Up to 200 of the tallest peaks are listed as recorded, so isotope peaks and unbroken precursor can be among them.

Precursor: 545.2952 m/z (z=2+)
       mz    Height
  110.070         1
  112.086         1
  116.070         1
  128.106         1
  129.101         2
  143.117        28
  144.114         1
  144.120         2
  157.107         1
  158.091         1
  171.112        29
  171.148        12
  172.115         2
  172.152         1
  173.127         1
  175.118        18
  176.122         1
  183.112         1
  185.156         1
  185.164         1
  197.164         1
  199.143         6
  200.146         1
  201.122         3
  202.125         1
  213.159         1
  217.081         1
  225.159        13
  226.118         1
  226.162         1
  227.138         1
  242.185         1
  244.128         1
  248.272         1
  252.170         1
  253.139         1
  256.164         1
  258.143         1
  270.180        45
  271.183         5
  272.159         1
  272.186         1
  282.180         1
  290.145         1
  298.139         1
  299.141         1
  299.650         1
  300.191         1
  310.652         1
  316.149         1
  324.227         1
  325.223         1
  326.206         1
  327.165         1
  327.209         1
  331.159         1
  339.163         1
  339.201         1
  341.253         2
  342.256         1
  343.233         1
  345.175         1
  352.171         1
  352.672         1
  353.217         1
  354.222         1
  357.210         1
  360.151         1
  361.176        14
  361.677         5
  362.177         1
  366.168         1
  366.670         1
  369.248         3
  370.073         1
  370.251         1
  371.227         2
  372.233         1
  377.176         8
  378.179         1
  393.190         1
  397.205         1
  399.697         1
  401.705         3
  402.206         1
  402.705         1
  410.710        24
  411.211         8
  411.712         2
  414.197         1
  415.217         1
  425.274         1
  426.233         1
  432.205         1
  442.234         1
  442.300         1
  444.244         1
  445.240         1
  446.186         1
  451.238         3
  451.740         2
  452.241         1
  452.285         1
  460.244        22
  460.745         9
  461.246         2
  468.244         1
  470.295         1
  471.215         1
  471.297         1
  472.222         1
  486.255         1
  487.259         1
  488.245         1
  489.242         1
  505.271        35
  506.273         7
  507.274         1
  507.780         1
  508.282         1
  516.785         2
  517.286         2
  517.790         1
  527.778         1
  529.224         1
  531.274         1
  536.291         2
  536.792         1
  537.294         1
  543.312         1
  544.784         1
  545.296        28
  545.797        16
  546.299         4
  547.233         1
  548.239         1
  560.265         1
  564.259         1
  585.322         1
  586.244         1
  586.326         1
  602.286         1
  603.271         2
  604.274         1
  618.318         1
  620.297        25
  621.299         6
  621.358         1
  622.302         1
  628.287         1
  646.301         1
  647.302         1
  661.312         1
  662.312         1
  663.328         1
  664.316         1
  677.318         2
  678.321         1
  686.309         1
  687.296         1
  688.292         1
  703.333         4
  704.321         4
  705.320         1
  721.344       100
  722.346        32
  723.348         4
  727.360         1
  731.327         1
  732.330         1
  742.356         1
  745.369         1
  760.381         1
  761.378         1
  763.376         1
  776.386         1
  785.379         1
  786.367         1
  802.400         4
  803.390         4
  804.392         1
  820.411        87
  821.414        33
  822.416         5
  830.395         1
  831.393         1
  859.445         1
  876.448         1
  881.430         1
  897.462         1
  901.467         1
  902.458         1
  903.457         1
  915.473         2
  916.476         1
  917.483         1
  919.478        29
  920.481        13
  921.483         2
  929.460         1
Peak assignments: 175.118 y1, 290.145 y2, 377.176 y3, 505.271 y4, 620.297 y5, 310.652 y5^2, 721.344 y6, 361.176 y6^2, 820.411 y7, 410.710 y7^2, 919.478 y8, 460.244 y8^2, 516.785 y9^2, 171.112 b2, 270.180 b3, 369.248 b4, 470.295 b5, 585.322 b6, 357.210 b7^2, 915.473 b9, 157.107 y1-H2O, 158.091 y1-NH3, 360.151 y3-NH3, 487.259 y4-H2O, 488.245 y4-NH3, 602.286 y5-H2O, 603.271 y5-NH3, 703.333 y6-H2O, 704.321 y6-NH3, 352.171 y6-H2O^2, 802.400 y7-H2O, 803.390 y7-NH3, 401.705 y7-H2O^2, 901.467 y8-H2O, 902.458 y8-NH3, 451.238 y8-H2O^2, 252.170 b3-H2O, 452.285 b5-H2O, 897.462 b9-H2O, 143.117 a2, 242.185 a3, 341.253 a4, 442.300 a5, 536.291 p-H2O^2, 545.296 p^2, 171.148 internal VV-CO, 173.127 internal VT-CO, 183.112 internal VT-H2O, 185.164 internal LV-CO, 199.143 internal VV, 201.122 internal VT, 213.159 internal LV, 217.081 internal TD, 244.128 internal DK, 282.180 internal VVT-H2O, 298.139 internal VTD-H2O, 300.191 internal VVT, 316.149 internal VTD, 327.165 internal TDK-H2O, 331.159 internal DKS, 345.175 internal TDK, 415.217 internal VVTD, 432.205 internal TDKS, 444.244 internal VTDK, 446.186 internal DKSD, 112.086 imm. R-NH3, 144.120 a2 iso1, 172.115 b2 iso1, 172.152 internal VV-CO iso1, 176.122 y1 iso1, 200.146 internal VV iso1, 202.125 internal VT iso1, 271.183 b3 iso1, 272.186 b3 iso2, 299.141 internal VTD-H2O iso1, 342.256 a4 iso1, 352.672 y6-H2O^2 iso1, 361.677 y6^2 iso1, 362.177 y6^2 iso2, 370.251 b4 iso1, 378.179 y3 iso1, 402.206 y7-H2O^2 iso1, 402.705 y7-H2O^2 iso2, 411.211 y7^2 iso1, 411.712 y7^2 iso2, 451.740 y8-H2O^2 iso1, 452.241 y8-H2O^2 iso2, 460.745 y8^2 iso1, 461.246 y8^2 iso2, 471.297 b5 iso1, 506.273 y4 iso1, 507.274 y4 iso2, 508.282 y4 iso3, 517.286 y9^2 iso1, 517.790 y9^2 iso2, 536.792 p-H2O^2 iso1, 537.294 p-H2O^2 iso2, 545.797 p^2 iso1, 546.299 p^2 iso2, 604.274 y5-NH3 iso1, 621.299 y5 iso1, 622.302 y5 iso2, 705.320 y6-NH3 iso1, 722.346 y6 iso1, 723.348 y6 iso2, 804.392 y7-NH3 iso1, 821.414 y7 iso1, 822.416 y7 iso2, 903.457 y8-NH3 iso1, 916.476 b9 iso1, 917.483 b9 iso2, 920.481 y8 iso1, 921.483 y8 iso2
Best hit: GLVVTDKSDR
Match probability: 99%
Modifications: none; Calculated monoisotopic mass: 1088.5826 Da; Bonds covered: 9 of 9; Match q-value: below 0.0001; Source protein: Ferredoxin-dependent glutamate synthase (Fjoh_2409, A5FH79); Position in protein: 438-447; Order not fixed by the main ion series: none

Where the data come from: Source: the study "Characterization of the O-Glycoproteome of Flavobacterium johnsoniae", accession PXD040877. The sample was obtained from Flavobacterium johnsoniae UW101. Experimental condition: strain: UW101; material: soluble fraction; extract: SDS-PAGE gel bands, trypsin digest. Digest: trypsin. MS/MS acquired on Orbitrap Fusion Lumos.